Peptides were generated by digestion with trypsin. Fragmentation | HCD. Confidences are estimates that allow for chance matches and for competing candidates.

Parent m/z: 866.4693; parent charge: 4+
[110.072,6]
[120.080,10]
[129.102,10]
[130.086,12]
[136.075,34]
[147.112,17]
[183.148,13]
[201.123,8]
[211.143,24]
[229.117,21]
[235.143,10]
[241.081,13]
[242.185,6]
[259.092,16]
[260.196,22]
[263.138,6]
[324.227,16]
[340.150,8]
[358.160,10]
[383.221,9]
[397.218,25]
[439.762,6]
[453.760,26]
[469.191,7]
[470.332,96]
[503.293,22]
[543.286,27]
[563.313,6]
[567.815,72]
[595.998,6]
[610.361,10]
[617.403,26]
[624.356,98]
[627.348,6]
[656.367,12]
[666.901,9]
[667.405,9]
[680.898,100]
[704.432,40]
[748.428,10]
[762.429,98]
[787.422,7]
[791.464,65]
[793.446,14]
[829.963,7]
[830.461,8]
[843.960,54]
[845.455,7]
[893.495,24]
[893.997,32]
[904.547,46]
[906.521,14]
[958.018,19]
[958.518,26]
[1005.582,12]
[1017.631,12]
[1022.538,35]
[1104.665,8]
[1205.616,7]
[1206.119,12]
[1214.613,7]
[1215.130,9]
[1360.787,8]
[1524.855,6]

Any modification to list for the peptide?
No, nothing to report.

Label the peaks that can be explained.
110.072: immonium H; 120.080: immonium F; 129.102: y1-H2O; 130.086: y1-NH3; 136.075: immonium Y; 147.112: y1; 183.148: PL-CO internal; 201.123: b2; 211.143: PL internal; 229.117: DI internal; 241.081: EE-H2O internal; 242.185: y2-H2O; 259.092: EE internal; 260.196: y2; 263.138: b5-H2O^2+; 324.227: PLL internal; 340.150: VEE-H2O internal; 358.160: VEE internal; 397.218: b7^2+; 453.760: b8^2+; 470.332: y4; 503.293: b9^2+; 543.286: b5; 567.815: b10^2+; 595.998: b15^3+; 617.403: y5; 624.356: b11^2+; 656.367: b6; 680.898: b12^2+; 704.432: y6; 762.429: b13^2+; 791.464: y7; 843.960: b14^2+; 893.495: b15^2+; 893.997: b15^2+ 13C; 904.547: y8; 906.521: b8; 958.018: b16^2+; 958.518: b16^2+ 13C; 1005.582: b9; 1017.631: y9; 1022.538: b17^2+; 1104.665: y10; 1214.613: b21-H2O^2+; 1360.787: b12

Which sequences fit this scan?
{"LSRADIHLVELLYYVEELDSSLISSFPLLK": "near certain"}